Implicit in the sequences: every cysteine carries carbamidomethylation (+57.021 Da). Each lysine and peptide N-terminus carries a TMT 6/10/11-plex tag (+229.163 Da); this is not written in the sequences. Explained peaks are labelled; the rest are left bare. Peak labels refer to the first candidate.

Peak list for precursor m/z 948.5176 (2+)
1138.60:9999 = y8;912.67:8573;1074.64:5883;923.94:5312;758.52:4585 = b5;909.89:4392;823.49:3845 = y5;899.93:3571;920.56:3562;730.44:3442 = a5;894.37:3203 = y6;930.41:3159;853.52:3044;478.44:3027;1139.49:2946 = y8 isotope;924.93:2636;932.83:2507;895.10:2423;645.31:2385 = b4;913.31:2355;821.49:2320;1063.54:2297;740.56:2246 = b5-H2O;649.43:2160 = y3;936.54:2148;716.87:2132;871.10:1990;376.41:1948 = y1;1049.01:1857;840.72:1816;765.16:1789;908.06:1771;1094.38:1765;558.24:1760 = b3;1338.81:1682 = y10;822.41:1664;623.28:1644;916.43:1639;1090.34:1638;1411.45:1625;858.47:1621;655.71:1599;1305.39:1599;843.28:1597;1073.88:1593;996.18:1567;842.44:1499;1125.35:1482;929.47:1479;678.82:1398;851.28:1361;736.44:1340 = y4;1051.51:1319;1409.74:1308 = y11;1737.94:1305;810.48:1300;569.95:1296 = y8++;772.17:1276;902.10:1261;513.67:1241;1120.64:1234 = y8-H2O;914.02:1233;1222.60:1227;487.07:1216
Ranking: {"EQASLPFASSSWK": "confident, 99%"}
Chemical formula: C81[13C]8H136N18[15N]2O25 | Precursor error: +0.6 ppm | Share of listed intensity explained: 30% | Bonds covered: 9 of 12 | Protein's organism: Mus musculus | Neutral mass: 1895.021 Da | Residues the ladder does not order: E1-Q2, P6-F7, S11-W12

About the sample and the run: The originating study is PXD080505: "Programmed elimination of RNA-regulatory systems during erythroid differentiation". Organisms in this study: Homo sapiens and Mus musculus. Experimental condition: material: sorted blood reticulocytes; method: TMT multiplexed, SPS-MS3 with FAIMS; fraction: BPRP fraction 11. The peptides come from proteins digested with trypsin. Ions fragmented via CID. Fragments were measured at unit resolution, so match them within 0.5 m/z.